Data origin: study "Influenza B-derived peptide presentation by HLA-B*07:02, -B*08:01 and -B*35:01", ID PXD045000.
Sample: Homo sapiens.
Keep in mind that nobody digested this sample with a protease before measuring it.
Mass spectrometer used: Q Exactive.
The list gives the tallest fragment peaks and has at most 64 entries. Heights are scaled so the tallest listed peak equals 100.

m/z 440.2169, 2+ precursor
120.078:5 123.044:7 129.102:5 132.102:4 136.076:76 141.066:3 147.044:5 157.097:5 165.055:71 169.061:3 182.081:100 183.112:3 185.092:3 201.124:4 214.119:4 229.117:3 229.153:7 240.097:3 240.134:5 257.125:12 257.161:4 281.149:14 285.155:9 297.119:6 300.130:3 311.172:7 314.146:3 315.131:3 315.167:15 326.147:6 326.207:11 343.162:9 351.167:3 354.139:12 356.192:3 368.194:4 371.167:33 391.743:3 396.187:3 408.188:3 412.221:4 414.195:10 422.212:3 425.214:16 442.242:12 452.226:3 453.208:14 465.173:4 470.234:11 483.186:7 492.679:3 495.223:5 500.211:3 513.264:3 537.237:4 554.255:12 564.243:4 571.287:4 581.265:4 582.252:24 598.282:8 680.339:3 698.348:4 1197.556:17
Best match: NAAGGVEVY
Estimated confidence: confident
Formula: C38H58N10O14
Error: +6.6 ppm
Matched intensity: 56%
Peak assignments:
* 182.081 = y1
* 281.149 = y2
* 257.125 = b3
* 314.146 = b4
* 371.167 = b5
* 470.234 = b6
* 698.348 = b8
* 169.061 = b2-NH3
* 240.097 = b3-NH3
* 297.119 = b4-NH3
* 354.139 = b5-NH3
* 452.226 = b6-H2O
* 453.208 = b6-NH3
* 581.265 = b7-H2O
* 582.252 = b7-NH3
* 680.339 = b8-H2O
* 442.242 = a6
* 129.102 = GV-CO internal
* 157.097 = GV internal
* 201.124 = VE-CO internal
* 214.119 = GGV internal
* 229.117 = VE internal
* 285.155 = AGGV internal
* 343.162 = GGVE internal
* 136.076 = imm. Y